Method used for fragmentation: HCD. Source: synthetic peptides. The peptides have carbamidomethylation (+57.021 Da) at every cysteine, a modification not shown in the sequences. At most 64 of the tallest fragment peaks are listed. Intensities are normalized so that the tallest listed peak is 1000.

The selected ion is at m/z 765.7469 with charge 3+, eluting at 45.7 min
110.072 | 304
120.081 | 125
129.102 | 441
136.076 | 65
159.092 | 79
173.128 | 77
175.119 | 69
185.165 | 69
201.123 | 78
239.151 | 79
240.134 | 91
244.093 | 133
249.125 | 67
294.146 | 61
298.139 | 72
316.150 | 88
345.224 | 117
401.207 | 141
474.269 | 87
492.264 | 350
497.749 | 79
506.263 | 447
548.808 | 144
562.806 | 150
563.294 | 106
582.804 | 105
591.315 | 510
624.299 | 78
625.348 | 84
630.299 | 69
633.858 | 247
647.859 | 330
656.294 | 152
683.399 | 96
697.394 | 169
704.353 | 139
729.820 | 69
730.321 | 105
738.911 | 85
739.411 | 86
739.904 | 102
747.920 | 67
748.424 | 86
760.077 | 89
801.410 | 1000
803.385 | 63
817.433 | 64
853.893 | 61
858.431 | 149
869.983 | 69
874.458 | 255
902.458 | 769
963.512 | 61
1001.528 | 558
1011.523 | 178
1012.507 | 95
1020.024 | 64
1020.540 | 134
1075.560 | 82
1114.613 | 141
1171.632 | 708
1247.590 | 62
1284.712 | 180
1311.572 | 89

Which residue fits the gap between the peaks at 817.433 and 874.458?
The gap equals 57.025 and corresponds to glycine (G), which has a residue mass of 57.021.

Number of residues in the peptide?
Number of residues: 20.

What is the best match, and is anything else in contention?
KQNWFLGHLGLVTPTEEGLR, 0.99

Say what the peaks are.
[(175.119, "y_1"), (345.224, "y_3"), (474.269, "y_4"), (801.410, "y_7"), (401.207, "y_7++"), (902.458, "y_8"), (1001.528, "y_9"), (1114.613, "y_10"), (1171.632, "y_11"), (1284.712, "y_12"), (739.904, "y_14++"), (869.983, "y_16++"), (704.353, "b_5"), (817.433, "b_6"), (874.458, "b_7"), (1011.523, "b_8"), (506.263, "b_8++"), (562.806, "b_9++"), (591.315, "b_10++"), (647.859, "b_11++"), (697.394, "b_12++"), (747.920, "b_13++"), (492.264, "y_9-H2O++"), (548.808, "y_10-H2O++"), (633.858, "y_12-H2O++"), (1075.560, "y_19-NH3++"), (239.151, "b_2-H2O"), (240.134, "b_2-NH3"), (120.081, "b_2-H2O++"), (497.749, "b_8-NH3++"), (582.804, "b_10-NH3++"), (738.911, "b_13-H2O++"), (739.411, "b_13-NH3++"), (760.077, "prec-NH3+++"), (173.128, "internal-VT-CO"), (201.123, "internal-VT"), (110.072, "Imm-H"), (159.092, "Imm-W"), (748.424, "b_13++ iso1")]

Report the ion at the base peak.
The annotation at m/z 801.410 is y_7, which stands for the last 7 residues (PTEEGLR), charge 1+.

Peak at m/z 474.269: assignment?
m/z 474.269 = y_4; the last 4 residues (EGLR), charge 1+.